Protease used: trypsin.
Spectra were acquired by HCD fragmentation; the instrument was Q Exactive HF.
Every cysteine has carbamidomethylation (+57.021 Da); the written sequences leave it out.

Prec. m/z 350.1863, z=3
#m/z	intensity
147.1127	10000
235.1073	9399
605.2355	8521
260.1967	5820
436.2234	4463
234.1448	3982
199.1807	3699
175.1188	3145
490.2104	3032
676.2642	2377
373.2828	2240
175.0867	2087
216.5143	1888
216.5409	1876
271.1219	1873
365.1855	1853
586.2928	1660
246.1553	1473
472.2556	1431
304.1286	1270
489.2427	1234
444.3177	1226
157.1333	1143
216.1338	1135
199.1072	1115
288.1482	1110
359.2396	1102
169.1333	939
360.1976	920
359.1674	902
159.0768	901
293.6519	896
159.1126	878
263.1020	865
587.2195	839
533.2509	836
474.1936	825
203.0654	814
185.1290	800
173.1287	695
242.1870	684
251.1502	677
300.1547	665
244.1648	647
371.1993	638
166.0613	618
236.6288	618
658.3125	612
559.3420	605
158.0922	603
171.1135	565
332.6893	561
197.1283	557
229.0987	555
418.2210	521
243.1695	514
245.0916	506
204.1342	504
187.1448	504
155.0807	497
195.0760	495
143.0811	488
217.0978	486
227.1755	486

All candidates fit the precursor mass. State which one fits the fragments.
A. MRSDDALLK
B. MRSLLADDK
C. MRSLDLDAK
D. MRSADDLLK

The peptide is MRSDDALLK (A).

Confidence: 0.99
Labelled peaks: 147.1127 y1, 187.1448 y3(2+), 242.1870 y2-H2O, 243.1695 y2-NH3, 260.1967 y2, 271.1219 b2-NH3, 288.1482 b2, 300.1547 int. DAL, 359.1674 int. RSD, 373.2828 y3, 444.3177 y4, 474.1936 int. RSDD, 490.2104 b4, 559.3420 y5, 587.2195 b5-H2O, 605.2355 b5, 676.2642 b6